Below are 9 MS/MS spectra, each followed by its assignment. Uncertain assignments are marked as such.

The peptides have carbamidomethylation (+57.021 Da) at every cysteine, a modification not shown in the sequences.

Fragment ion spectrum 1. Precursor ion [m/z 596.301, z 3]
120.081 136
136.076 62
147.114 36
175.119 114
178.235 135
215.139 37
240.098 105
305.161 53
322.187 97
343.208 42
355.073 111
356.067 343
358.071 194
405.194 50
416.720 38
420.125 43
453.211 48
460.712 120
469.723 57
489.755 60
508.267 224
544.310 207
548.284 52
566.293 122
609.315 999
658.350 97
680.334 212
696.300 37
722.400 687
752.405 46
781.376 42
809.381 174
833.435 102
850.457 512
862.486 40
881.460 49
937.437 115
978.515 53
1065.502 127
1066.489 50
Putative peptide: LN[+0.9840]HSLNEQQITWFR
How sure: 0.95
Runners-up: -
Theoretical neutral mass: 1785.8798 Da
Explained intensity: 69%
Bond coverage: 10 of 13
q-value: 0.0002
Observed mass: 1785.881 Da
Annotation:
| m/z | ion |
|---|---|
| 609.315 | y4 |
| 722.400 | y5 |
| 850.457 | y6 |
| 508.267 | y3 |
| 680.334 | b6 |
| 809.381 | b7 |
| 120.081 | imm F |
| 1065.502 | b9 |
| 566.293 | b5 |
| 460.712 | b8-NH3++ |
| 937.437 | b8 |
| 175.119 | y1 |
| 833.435 | y6-NH3 |
| 322.187 | y2 |
| 305.161 | y4++ |
| 978.515 | y7 |
| 548.284 | b5-H2O |
| 405.194 | b7++ |
| 453.211 | b4 |
| 215.139 | IT internal |

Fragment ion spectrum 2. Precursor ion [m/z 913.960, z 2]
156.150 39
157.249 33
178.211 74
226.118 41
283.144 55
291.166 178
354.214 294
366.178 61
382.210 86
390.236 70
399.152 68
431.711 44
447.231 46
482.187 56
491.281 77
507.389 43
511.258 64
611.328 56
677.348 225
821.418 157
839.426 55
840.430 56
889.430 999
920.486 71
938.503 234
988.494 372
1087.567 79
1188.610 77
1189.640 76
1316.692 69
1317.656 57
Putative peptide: KN[-17.0265]GVEGATVVPDGETVGSK
How sure: 0.70
Runners-up: -
Observed mass: 1825.905 Da
Annotation:
| m/z | ion |
|---|---|
| 889.430 | y9 |
| 988.494 | y10 |
| 354.214 | a4 |
| 938.503 | b10 |
| 677.348 | y7 |
| 291.166 | y3 |
| 821.418 | b9-H2O |
| 382.210 | b4 |
| 1087.567 | y11 |
| 1188.610 | y12 |
| 491.281 | y5 |
| 920.486 | b10-H2O |
| 390.236 | y4 |
| 1316.692 | y14 |
| 399.152 | PDGE internal |
| 511.258 | b5 |
| 840.430 | b9 M+1 |
| 283.144 | b3 |
| 839.426 | b9 |
| 226.118 | b2 |

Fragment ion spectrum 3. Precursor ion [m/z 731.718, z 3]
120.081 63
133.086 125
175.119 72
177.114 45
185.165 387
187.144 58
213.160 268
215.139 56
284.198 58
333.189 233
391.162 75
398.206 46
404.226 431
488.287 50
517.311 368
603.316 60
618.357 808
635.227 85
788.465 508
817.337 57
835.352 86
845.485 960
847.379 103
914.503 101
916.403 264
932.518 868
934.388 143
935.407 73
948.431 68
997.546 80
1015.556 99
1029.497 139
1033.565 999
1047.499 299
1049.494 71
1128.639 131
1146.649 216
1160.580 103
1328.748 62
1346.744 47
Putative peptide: IVAGFDN[+0.9840]ESLLTSGGLTIAGTR
How sure: 0.95
Runners-up: -
Theoretical neutral mass: 2192.1325 Da
Explained intensity: 89%
Bond coverage: 15 of 21
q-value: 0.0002
Observed mass: 2192.132 Da
Annotation:
| m/z | ion |
|---|---|
| 1033.565 | y11 |
| 845.485 | y9 |
| 932.518 | y10 |
| 618.357 | y6 |
| 788.465 | y8 |
| 404.226 | y4 |
| 185.165 | a2 |
| 517.311 | y5 |
| 1047.499 | b10 |
| 213.160 | b2 |
| 916.403 | b9-H2O |
| 333.189 | y3 |
| 1146.649 | y12 |
| 1029.497 | b10-H2O |
| 1128.639 | y12-H2O |
| 1160.580 | b11 |
| 847.379 | b8 |
| 914.503 | y10-H2O |
| 1015.556 | y11-H2O |
| 391.162 | AGFD internal |
| 175.119 | y1 |
| 120.081 | imm F |
| 1328.748 | y14-H2O |
| 603.316 | b6 |
| 284.198 | b3 |
| 187.144 | LT-CO internal |
| 215.139 | LT internal |
| 488.287 | b5 |

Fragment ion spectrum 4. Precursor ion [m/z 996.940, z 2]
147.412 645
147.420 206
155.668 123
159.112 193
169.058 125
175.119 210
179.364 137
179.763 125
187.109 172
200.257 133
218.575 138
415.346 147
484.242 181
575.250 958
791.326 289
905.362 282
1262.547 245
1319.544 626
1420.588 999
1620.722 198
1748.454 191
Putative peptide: DSVASLTGDELNTN[+0.9840]GNNDR
How sure: 0.90
Runners-up: -
Theoretical neutral mass: 1991.8668 Da
Explained intensity: 66%
Bond coverage: 8 of 18
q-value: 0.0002
Observed mass: 1991.865 Da
Annotation:
| m/z | ion |
|---|---|
| 1420.588 | y13 |
| 575.250 | y5 |
| 1319.544 | y12 |
| 791.326 | y7 |
| 905.362 | y8 |
| 1262.547 | y11 |
| 175.119 | y1 |
| 1620.722 | y15 |
| 159.112 | SV-CO internal |
| 187.109 | SV internal |

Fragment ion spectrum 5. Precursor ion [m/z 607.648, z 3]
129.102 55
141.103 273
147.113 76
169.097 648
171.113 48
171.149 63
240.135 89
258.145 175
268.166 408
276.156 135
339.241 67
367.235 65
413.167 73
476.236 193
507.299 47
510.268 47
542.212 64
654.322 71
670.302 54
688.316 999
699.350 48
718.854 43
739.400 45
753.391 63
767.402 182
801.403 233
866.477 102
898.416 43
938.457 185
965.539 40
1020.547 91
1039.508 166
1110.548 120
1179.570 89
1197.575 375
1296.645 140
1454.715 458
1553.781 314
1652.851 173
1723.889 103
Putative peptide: PAVVGTVSATHIPDAEEK
How sure: 0.99
Runners-up: -
Theoretical neutral mass: 1819.9316 Da
Explained intensity: 88%
Bond coverage: 15 of 17
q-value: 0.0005
Observed mass: 1819.922 Da
Annotation:
| m/z | ion |
|---|---|
| 688.316 | y6 |
| 169.097 | b2 |
| 1454.715 | y14 |
| 268.166 | b3 |
| 1197.575 | y11 |
| 1553.781 | y15 |
| 141.103 | a2 |
| 801.403 | y7 |
| 476.236 | y4 |
| 938.457 | y8 |
| 258.145 | y2-H2O |
| 1652.851 | y16 |
| 1039.508 | y9 |
| 1296.645 | y12 |
| 276.156 | y2 |
| 1110.548 | y10 |
| 1723.889 | y17 |
| 1020.547 | b11 |
| 1179.570 | y11-H2O |
| 147.113 | y1 |
| 413.167 | PDAE internal |
| 339.241 | a4 |
| 367.235 | b4 |
| 542.212 | PDAEE internal |
| 129.102 | y1-H2O |
| 670.302 | y6-H2O |
| 699.350 | y13++ |
| 171.113 | AV internal |
| 718.854 | y14-H2O++ |

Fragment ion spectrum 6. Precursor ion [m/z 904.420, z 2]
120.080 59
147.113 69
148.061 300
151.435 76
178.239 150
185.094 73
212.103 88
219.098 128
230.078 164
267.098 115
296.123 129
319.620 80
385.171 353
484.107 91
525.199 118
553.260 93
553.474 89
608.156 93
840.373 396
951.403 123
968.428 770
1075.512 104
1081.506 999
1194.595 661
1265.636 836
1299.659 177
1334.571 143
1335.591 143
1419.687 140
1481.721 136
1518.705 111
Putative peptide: DNPSEALIQSEQIAAAE, carrying a sodium ion in place of a proton (+21.982 Da) at an undetermined site
How sure: 0.90
Runners-up: -
Observed mass: 1806.825 Da
Annotation:
| m/z | ion |
|---|---|
| 1081.506 | y10 |
| 1265.636 | y12 |
| 968.428 | y9 |
| 1194.595 | y11 |
| 840.373 | y8 |
| 385.171 | PSEA internal |
| 148.061 | y1 |
| 230.078 | b2 |
| 1334.571 | b12 |
| 1481.721 | y14 |
| 219.098 | y2 |
| 951.403 | y9-NH3 |
| 525.199 | b5-H2O |
| 1518.705 | b14 |
| 212.103 | NP internal |
| 185.094 | PS internal |

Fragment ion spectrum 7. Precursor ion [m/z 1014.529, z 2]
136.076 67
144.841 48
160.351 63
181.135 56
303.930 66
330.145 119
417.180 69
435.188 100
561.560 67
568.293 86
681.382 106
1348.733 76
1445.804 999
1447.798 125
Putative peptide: SPYSFPGGVQNIVLHNAAR with an M+1 precursor
How sure: 0.90
Runners-up: -
Theoretical neutral mass: 2026.0385 Da
Explained intensity: 79%
Bond coverage: 5 of 18
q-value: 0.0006
Observed mass: 2027.043 Da (M+1 peak)
Annotation:
| m/z | ion |
|---|---|
| 1445.804 | y14 |
| 330.145 | b3-H2O |
| 681.382 | y6 |
| 435.188 | b4 |
| 568.293 | y5 |
| 1348.733 | y13 |
| 417.180 | b4-H2O |
| 136.076 | imm Y |

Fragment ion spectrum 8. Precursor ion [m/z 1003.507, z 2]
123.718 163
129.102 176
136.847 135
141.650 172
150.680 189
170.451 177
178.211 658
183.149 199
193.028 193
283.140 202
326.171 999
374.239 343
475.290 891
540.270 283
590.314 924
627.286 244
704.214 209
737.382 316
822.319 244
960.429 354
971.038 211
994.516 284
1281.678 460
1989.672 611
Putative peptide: NAPLDVDTSVSGIFN[+0.9840]TINK
How sure: 0.90
Runners-up: -
Theoretical neutral mass: 2005.0004 Da
Explained intensity: 53%
Bond coverage: 7 of 18
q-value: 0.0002
Observed mass: 2004.999 Da
Annotation:
| m/z | ion |
|---|---|
| 326.171 | PLD internal |
| 590.314 | y5 |
| 475.290 | y4 |
| 1281.678 | y12 |
| 374.239 | y3 |
| 737.382 | y6 |
| 994.516 | y9 |
| 283.140 | b3 |
| 129.102 | y1-H2O |

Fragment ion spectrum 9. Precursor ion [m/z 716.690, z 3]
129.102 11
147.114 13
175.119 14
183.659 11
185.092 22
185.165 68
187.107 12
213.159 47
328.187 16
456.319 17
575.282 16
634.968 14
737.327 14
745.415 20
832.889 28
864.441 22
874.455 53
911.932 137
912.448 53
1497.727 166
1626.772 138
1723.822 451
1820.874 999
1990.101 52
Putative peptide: VLDPPEGAAVYGDRW[+15.9949]FPSR
How sure: 0.30
Runners-up: VLDPPEGAAVYGDRWFP[+15.9949]SR (0.05)
Positional isomers that this scan does not fully resolve.
Observed mass: 2147.048 Da
Annotation, taking the likeliest candidate:
| m/z | ion |
|---|---|
| 1820.874 | y16 |
| 1723.822 | y15 |
| 1497.727 | y13 |
| 1626.772 | y14 |
| 185.165 | a2 |
| 213.159 | b2 |
| 185.092 | PS internal |
| 864.441 | y6 |
| 328.187 | b3 |
| 175.119 | y1 |

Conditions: The study's record names Spodoptera frugiperda and Trichoplusia ni. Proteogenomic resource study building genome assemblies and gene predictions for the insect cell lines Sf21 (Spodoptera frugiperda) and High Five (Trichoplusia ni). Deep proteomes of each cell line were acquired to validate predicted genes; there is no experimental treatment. The proteins had been digested by trypsin. Processing: isotope clusters collapsed and converted to charge 1; other peaks left as measured.